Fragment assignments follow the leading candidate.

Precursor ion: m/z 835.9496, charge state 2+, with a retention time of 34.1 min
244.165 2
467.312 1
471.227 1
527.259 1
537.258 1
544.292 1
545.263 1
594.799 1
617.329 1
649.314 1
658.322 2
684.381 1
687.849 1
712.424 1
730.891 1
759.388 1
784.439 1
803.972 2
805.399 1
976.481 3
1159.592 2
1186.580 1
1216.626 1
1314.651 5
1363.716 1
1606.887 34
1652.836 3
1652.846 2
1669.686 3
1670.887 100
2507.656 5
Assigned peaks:
- y2, 244.165
- y6, 712.424
- b10, 1186.580
- b11, 1314.651
- b8-H2O²⁺, 471.227
- b11-NH3²⁺, 649.314
- precursor, 1670.887
Proposed peptides:
1. RLPQESTM[Oxidation]QVQLPK: 0.90
Modified residues: oxidation on M8; Mass error: +1.5 ppm; Matched intensity: 60%; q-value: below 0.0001; Precursor neutral mass: 1669.885 Da; Order taken from the database: R1-M8, Q9-V10, P13-K14

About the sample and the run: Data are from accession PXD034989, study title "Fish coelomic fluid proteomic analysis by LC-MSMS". For digestion, trypsin was used. Instrument used: timsTOF Pro.